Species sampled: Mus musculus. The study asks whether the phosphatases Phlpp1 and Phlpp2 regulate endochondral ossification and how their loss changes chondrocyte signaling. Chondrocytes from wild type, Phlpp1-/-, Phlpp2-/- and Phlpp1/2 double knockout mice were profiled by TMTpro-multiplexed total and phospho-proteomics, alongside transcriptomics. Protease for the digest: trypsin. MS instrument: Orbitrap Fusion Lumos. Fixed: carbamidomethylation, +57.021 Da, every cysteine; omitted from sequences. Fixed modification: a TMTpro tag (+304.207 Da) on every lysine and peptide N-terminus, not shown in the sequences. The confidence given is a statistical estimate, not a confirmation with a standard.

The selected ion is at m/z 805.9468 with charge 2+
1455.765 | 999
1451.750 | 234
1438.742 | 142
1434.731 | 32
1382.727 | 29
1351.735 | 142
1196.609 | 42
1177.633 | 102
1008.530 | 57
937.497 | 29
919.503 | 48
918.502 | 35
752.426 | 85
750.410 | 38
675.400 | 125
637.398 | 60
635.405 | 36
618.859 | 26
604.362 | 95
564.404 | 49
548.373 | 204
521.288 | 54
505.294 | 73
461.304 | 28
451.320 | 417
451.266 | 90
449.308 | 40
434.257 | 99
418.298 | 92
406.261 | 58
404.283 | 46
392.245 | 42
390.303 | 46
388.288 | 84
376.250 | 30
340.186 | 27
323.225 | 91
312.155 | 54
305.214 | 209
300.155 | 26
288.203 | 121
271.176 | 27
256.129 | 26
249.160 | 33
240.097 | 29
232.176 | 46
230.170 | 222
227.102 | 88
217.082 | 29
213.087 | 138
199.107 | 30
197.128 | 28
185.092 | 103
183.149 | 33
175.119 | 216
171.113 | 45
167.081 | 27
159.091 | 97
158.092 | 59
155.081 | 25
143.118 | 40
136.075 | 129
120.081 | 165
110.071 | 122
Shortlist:
* EAVAWGLEYLR [0.99]
Modifications: only the fixed ones; Formula: C69[13C]7H116N16[15N]2O20; Monoisotopic mass: 1609.8789 Da; Explained intensity: 26%; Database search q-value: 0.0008; Protein match: Villin-like protein (Vill, Q91YD6); Observed mass: 1609.879 Da; Stretches of unproven order: L7-E8
Fragment matches:
| m/z | ion |
|---|---|
| 136.075 | imm(Y) |
| 158.092 | y1-NH3 |
| 159.091 | imm(W) |
| 175.119 | y1 |
| 271.176 | y2-NH3 |
| 288.203 | y2 |
| 300.155 | internal GLE |
| 305.214 | cleaved tag |
| 406.261 | a1 |
| 434.257 | b1 |
| 451.266 | y3 |
| 505.294 | b2 |
| 604.362 | b3 |
| 675.400 | b4 |
| 750.410 | y6 |
| 918.502 | b6 |
| 1177.633 | y10 |